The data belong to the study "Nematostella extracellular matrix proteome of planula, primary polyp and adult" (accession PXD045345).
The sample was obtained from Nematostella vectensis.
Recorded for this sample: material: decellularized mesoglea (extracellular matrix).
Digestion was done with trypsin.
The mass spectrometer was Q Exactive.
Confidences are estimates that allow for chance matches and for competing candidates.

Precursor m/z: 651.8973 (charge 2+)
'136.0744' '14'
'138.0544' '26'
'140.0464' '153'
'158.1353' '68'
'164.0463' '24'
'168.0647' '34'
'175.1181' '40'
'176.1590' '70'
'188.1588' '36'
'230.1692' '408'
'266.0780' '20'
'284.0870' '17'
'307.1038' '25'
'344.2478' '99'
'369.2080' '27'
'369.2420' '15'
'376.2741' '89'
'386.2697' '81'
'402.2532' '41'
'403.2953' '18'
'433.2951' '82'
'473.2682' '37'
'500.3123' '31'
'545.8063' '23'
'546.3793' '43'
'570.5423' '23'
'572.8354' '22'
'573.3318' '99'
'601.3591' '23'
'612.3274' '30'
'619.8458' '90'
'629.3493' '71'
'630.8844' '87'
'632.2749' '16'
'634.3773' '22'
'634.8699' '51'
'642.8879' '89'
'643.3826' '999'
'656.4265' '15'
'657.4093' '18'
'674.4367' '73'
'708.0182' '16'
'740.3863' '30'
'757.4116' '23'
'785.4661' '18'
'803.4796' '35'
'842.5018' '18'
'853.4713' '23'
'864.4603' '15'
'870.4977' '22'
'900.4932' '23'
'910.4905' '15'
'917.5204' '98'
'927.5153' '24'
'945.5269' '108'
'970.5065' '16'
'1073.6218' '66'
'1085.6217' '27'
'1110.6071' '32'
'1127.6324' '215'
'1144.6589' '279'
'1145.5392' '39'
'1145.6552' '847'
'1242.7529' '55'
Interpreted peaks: y1 376.2741, y2 433.2951, y3 546.3793, y4 674.4367, y5 803.4796, y6 917.5204, b1 386.2697, b2 500.3123, b3 629.3493, b4 757.4116, b5 870.4977, b6 927.5153, y4-18 656.4265, y4-17 657.4093, y5-18 785.4661, y6-17 900.4932, b3-17 612.3274, b4-17 740.3863, b5-17 853.4713, b6-17 910.4905, a3 601.3591, a5 842.5018, parent-18^2 642.8879, parent-17^2 643.3826, tag ion 230.1692
Likeliest peptide: [TMT6plex]-RNEQLGK[TMT6plex] (99%)
Modifications: a TMT 6/10/11-plex tag on the N-terminus and a TMT 6/10/11-plex tag on K7
Calculated mass: 1301.7821 Da
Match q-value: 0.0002
From protein: Clathrin light chain (NEMVEDRAFT_v1g175828, A7SZR4)
Position in protein: 128-134
Stretches of unproven order: none